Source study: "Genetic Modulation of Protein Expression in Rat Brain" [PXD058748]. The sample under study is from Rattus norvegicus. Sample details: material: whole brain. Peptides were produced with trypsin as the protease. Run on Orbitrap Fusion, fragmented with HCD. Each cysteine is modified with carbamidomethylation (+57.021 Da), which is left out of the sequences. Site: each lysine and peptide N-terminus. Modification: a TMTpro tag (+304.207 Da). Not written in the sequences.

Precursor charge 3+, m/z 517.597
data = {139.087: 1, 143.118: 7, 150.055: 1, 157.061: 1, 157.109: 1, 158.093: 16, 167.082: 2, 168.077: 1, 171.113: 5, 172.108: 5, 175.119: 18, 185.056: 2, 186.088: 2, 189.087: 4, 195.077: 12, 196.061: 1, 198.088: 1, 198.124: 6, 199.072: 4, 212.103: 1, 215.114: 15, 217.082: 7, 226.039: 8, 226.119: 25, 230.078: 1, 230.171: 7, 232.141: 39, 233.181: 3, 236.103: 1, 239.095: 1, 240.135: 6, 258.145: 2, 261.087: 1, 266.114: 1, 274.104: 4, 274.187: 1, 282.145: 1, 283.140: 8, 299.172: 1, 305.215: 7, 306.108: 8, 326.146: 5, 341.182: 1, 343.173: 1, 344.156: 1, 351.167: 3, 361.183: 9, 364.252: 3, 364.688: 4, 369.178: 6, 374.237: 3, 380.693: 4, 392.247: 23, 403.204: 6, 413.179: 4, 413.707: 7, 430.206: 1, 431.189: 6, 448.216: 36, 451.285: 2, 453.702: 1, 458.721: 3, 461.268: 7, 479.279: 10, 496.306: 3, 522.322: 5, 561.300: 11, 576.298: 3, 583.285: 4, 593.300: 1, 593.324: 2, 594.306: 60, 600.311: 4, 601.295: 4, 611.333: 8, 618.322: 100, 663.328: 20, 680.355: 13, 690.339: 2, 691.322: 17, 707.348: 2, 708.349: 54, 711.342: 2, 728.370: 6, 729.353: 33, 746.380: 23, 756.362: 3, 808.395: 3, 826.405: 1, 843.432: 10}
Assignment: SSDNPQGLSEGR
Posterior probability: 0.99
Formula: C56[13C]7H104N18[15N]2O25
Intensity explained: 81%
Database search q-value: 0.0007
Protein match: Microtubule-associated protein (Map2, A0A8I6GHK9)
Order taken from the database: none
Identified fragments:
| m/z | ion |
|---|---|
| 618.322 | y6 |
| 594.306 | b3 |
| 708.349 | b4 |
| 232.141 | y2 |
| 448.216 | y4 |
| 729.353 | y7-17 |
| 226.119 | PQ internal |
| 746.380 | y7 |
| 392.247 | b1 |
| 175.119 | y1 |
| 691.322 | b4-17 |
| 158.093 | y1-17 |
| 215.114 | y2-17 |
| 680.355 | a4 |
| 561.300 | y5 |
| 479.279 | b2 |
| 843.432 | y8 |
| 361.183 | y3 |
| 283.140 | PQG internal |
| 413.707 | y8-17^2 |
| 305.215 | tag ion |
| 217.082 | SE internal |
| 143.118 | GL-28 internal |
| 461.268 | b2-18 |
| 431.189 | y4-17 |
| 728.370 | y7-18 |
| 240.135 | GLS-18 internal |
| 198.124 | PQ-28 internal |
| 171.113 | GL internal |
| 601.295 | y6-17 |
| 600.311 | y6-18 |
| 199.072 | SE-18 internal |
| 274.104 | SEG internal |
| 189.087 | SE-28 internal |
| 364.688 | y7-18^2 |
| 364.252 | a1 |
| 576.298 | b3-18 |
| 186.088 | QG internal |
| 690.339 | b4-18 |
| 258.145 | GLS internal |
| 451.285 | a2 |
| 344.156 | y3-17 |
| 299.172 | QGL internal |
| 343.173 | y3-18 |
| 430.206 | y4-18 |
| 157.109 | y1-18 |
| 826.405 | y8-17 |
| 230.078 | DN internal |
| 212.103 | NP internal |